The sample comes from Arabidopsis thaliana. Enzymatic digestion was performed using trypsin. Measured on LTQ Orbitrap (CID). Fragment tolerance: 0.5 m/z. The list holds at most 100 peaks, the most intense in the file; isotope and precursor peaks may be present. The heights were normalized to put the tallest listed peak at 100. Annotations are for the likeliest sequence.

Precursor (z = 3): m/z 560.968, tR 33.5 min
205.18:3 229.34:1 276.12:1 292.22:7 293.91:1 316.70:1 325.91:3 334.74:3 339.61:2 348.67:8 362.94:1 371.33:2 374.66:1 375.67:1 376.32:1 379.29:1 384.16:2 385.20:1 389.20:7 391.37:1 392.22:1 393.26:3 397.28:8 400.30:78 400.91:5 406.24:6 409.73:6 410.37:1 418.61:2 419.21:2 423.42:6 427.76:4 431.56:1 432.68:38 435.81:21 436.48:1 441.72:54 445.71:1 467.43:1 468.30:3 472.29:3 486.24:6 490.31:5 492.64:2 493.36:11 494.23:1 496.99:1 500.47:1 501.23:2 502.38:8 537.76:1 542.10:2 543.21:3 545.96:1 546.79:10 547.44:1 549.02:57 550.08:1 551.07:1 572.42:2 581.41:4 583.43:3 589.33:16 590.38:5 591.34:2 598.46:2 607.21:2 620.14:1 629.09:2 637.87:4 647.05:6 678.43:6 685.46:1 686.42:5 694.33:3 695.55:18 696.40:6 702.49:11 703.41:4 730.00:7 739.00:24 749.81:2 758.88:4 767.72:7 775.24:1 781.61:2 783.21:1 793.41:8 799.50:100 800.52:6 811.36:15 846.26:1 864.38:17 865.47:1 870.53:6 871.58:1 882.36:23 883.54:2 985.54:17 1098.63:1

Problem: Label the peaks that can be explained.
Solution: 502.38 (y4) | 589.33 (y5 +S) | 702.49 (y6 +L) | 799.50 (y7 +P) | 400.30 (y7 2+) | 870.53 (y8 +A) | 435.81 (y8 2+) | 985.54 (y9 +D) | 493.36 (y9 2+) | 695.55 (y13 2+) | 739.00 (y14 2+ +S) | 205.18 (b2 +GM[+15.9949]) | 486.24 (b5 +SPP) | 811.36 (b8 +PLD) | 406.24 (b8 2+) | 882.36 (b9 +A) | 441.72 (b9 2+) | 490.31 (b10 2+ +P) | 546.79 (b11 2+ +L) | 686.42 (y13-H2O 2+) | 793.41 (b8-H2O) | 397.28 (b8-H2O 2+) | 864.38 (b9-H2O) | 432.68 (b9-H2O 2+) | 581.41 (b12-H2O 2+) | 694.33 (b14-H2O 2+) | 758.88 (b15-H2O 2+) | 800.52 (y7 M+1) | 865.47 (b9-H2O M+1) | 871.58 (y8 M+1) | 883.54 (b9 M+1)

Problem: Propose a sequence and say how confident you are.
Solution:
1) GM[+15.9949]SPPPLDAPLSIIEK [very strong, 99%]

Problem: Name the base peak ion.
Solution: The peak at m/z 799.50 is the ion y7, which here means the last 7 residues (PLSIIEK), charge 1+.